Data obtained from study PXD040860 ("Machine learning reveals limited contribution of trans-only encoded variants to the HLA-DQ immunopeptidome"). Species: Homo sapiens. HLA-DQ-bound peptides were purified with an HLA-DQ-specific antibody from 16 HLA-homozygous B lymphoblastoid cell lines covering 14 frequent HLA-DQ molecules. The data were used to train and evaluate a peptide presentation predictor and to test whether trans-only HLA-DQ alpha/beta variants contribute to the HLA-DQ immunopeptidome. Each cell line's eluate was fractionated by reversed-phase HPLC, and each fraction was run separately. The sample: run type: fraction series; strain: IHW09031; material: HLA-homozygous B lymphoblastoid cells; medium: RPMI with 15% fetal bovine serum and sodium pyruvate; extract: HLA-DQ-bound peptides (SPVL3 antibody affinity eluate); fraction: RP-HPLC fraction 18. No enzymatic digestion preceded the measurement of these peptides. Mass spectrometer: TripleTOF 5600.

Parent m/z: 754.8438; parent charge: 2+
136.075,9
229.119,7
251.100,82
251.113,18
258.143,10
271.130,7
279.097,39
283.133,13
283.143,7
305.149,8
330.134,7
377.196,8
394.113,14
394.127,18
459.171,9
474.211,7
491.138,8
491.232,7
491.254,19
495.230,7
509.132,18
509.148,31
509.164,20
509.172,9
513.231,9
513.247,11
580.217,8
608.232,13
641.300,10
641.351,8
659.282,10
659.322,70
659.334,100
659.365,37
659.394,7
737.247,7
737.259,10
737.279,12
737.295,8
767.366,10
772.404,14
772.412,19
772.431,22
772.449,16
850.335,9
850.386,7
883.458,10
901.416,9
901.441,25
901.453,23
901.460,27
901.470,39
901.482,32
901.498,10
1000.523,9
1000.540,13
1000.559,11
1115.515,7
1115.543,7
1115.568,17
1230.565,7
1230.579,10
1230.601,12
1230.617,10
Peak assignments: y(3)+ 377.196 | y(4)+ 491.254 | y(6)+ 659.334 | y(7)+ 772.412 | y(8)+ 901.460 | y(9)+ 1000.523 | y(10)+ 1115.568 | y(11)+ 1230.579 | b(2)+ 279.097 | b(3)+ 394.127 | b(4)+ 509.148 | b(5)+ 608.232 | b(6)+ 737.259 | b(7)+ 850.335 | y(2)-H2O+ 258.143 | y(4)-NH3+ 474.211 | y(8)-H2O+ 883.458 | b(4)-H2O+ 491.138 | a(2)+ 251.100 | a(5)+ 580.217 | internal-VE 229.119 | internal-PAN 283.143 | internal-DDV 330.134 | internal-DDVE 459.171 | internal-PANTE 513.231 | imm Y 136.075
First choice: DYDDVEIPANTEK (prob. 0.99)
Mods: none
Theoretical neutral mass: 1507.6678 Da
Precursor error: +3.5 ppm
Cleavages seen: 8 of 12
Source protein: SLP adapter and CSK-interacting membrane protein (SCIMP, Q6UWF3)
Protein positions: 130-142
Organism: Homo sapiens